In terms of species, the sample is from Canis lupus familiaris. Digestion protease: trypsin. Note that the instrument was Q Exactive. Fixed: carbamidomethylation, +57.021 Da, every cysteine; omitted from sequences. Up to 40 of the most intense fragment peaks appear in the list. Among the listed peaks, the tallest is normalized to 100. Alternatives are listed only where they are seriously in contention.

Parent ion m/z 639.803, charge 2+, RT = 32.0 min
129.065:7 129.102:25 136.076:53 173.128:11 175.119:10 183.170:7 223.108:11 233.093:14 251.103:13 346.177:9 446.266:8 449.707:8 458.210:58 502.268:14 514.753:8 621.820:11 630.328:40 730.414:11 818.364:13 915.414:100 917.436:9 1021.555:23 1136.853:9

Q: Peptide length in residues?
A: The peptide is 11 residues long.

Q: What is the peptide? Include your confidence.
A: YSLPDNSPETR 99%

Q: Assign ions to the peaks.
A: 175.119: y1, 502.268: y4, 818.364: y7, 915.414: y8, 458.210: y8²⁺, 514.753: y9²⁺, 251.103: b2, 233.093: b2-H2O, 346.177: b3-H2O, 223.108: a2, 136.076: imm. Y